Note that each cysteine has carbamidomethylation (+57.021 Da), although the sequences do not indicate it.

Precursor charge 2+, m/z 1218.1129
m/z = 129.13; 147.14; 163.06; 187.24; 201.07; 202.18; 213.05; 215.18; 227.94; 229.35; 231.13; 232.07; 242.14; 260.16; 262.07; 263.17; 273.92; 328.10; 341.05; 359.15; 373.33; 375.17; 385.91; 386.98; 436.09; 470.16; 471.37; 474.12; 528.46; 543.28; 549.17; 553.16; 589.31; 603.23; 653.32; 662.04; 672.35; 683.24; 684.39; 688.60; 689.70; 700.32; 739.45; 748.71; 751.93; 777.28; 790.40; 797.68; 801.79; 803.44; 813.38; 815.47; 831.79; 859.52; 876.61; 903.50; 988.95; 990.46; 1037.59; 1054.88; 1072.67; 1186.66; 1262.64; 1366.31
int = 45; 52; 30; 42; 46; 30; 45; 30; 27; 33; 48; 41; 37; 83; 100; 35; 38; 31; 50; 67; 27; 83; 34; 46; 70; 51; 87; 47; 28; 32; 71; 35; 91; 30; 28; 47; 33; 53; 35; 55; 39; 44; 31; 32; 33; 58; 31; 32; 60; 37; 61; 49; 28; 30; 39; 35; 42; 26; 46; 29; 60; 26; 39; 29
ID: QMVETELKLICCDILDVLDK
Certainty: almost certain
Modified residues: only the fixed ones | Chemical formula: C104H179N25O35S3 | Calculated mass: 2434.2158 Da | Precursor mass error: -1.9 ppm | Share of listed intensity explained: 32% | Backbone bonds with an ion: 9 of 19 | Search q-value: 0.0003 | Organism: Rattus norvegicus
Ions assigned: 147.14 (y1) | 262.07 (y2) | 375.17 (y3) | 474.12 (y4) | 815.47 (y7) | 859.52 (y14++) | 260.16 (b2) | 359.15 (b3) | 1072.67 (b9) | 129.13 (y1-H2O) | 242.14 (b2-H2O) | 470.16 (b4-H2O) | 700.32 (b6-H2O) | 813.38 (b7-H2O) | 589.31 (y5 or b5)

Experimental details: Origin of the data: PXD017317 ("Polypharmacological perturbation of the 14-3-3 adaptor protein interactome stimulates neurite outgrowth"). Source species: Rattus norvegicus. enzyme=trypsin. Acquired on Orbitrap Fusion. Fragment masses are of low resolution, good to about 0.5 m/z.